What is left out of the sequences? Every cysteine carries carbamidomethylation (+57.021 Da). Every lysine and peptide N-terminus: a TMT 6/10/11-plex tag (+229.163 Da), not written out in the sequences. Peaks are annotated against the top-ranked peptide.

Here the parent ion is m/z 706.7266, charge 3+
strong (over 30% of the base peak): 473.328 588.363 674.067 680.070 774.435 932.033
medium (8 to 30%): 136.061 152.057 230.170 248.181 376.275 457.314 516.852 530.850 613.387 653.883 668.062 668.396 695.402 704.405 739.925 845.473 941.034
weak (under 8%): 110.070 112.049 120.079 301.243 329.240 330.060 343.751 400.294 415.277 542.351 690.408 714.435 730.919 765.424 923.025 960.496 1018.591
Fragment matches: 376.275: y1 +K | 473.328: y2 +P | 329.240: b1 +V | 343.751: b2++ +K | 400.294: b3++ +L | 457.314: b4++ +N | 530.850: b5++ +F | 588.363: b6++ +D | 653.883: b7++ +M | 704.405: b8++ +T | 739.925: b9++ +A | 542.351: y3-H3PO4 | 613.387: y4-H3PO4 | 714.435: y5-H3PO4 | 845.473: y6-H3PO4 | 960.496: y7-H3PO4 | 695.402: b8-H2O++ | 730.919: b9-H2O++ | 774.435: b10-H3PO4++ | 301.243: a1 | 674.067: p-H3PO4+++ | 120.079: immonium F | 230.170: whole tag
Peptide: VKLNFDMTAS[Phospho]PK
Confidence: 0.99
Other candidates: none
PTMs: phosphorylation on S10
Mass error: +0.7 ppm
Share of listed intensity explained: 73%
Backbone bonds with an ion: 11 of 11
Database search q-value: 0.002
Protein match: MYND-type zinc finger-containing chromatin reader ZMYND8 (ZMYND8, Q9ULU4)
Residues: 397-408
Taxon: Homo sapiens
Precursor neutral mass: 2117.158 Da
Residues the ladder does not order: none

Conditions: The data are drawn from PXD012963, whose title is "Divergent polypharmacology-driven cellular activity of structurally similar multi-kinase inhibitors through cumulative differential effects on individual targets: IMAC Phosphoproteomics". The sample derives from Homo sapiens. Experimental condition: strain: NCI-H1155; material: cells; health: lung cancer cell line; dose: 1 µM; time: 3 h; extract: IMAC phosphopeptide enrichment; tmt channels: DMSO vehicle, foretinib, cabozantinib (duplicates each). Digestion of the proteins employed trypsin. Data acquired on Q Exactive.